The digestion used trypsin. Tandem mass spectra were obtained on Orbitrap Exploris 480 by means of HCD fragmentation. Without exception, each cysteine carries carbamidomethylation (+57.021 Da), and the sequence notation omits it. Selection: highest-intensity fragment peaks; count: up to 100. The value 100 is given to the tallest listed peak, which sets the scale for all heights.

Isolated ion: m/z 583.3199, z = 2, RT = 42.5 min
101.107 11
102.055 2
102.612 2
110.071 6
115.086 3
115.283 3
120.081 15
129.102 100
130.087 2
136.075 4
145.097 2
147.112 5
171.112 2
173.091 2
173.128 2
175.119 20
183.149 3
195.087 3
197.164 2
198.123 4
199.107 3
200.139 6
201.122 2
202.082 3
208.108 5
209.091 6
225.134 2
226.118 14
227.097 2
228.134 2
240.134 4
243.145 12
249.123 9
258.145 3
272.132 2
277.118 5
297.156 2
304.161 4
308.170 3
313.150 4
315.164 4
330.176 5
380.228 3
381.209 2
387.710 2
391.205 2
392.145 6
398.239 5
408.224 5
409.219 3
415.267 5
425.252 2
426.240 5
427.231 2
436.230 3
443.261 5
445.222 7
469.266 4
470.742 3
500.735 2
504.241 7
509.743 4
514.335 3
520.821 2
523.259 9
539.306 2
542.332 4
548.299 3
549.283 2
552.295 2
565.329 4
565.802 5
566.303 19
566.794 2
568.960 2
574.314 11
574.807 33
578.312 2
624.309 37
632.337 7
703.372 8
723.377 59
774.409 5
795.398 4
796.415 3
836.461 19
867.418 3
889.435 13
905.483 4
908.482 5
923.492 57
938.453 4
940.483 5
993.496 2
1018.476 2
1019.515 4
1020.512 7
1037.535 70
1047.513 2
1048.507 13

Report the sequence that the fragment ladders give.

A neutral mass of 1164.625 Da follows from the precursor at m/z 583.3199 with charge 2+.

The y ions, taken from the C-terminus, build up from water plus a proton (19.018):
y1 175.119: +156.101 = R
y3 436.230: +261.111 = possibly F + N
y4 523.259: +87.029 = S
y5 624.309: +101.050 = T
y6 723.377: +99.068 = V
y7 836.461: +113.084 = L/I
y8 923.492: +87.031 = S
y9 1037.535: +114.043 = N
Spacing between the final y ion and MH+: 128.10 = K

b ladder as read from the N-terminus, with a proton (1.007) as the base:
b2 243.145: +242.138 = possibly E + L/I, or K + N
b3 330.176: +87.031 = S
b4 443.261: +113.085 = L/I
b5 542.332: +99.071 = V

So far the sequence reads KNSLVTS{261.111}R, with masses in place of the unread parts. L stands for leucine or isoleucine, which have the same mass.

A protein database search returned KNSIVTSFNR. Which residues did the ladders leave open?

261.111 Da is FN, whose residues add up to 261.111.
Its calculated mass is 1164.625 Da, and the precursor gives 1164.625.

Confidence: 0.99
Peak labels:
101.107  a1
120.081  imm(F)
173.128  int SI-CO
175.119  y1
201.122  int SI
202.082  int NS
225.134  b2-H2O
226.118  b2-NH3
243.145  b2
272.132  y2-NH3
297.156  int NSI-H2O
313.150  b3-NH3
315.164  int NSI
330.176  b3
415.267  a4
425.252  b4-H2O
436.230  y3
443.261  b4
514.335  a5
523.259  y4
542.332  b5
574.314  parent-H2O++
574.807  parent-NH3++
624.309  y5
723.377  y6
836.461  y7
905.483  y8-H2O
923.492  y8
1020.512  y9-NH3
1037.535  y9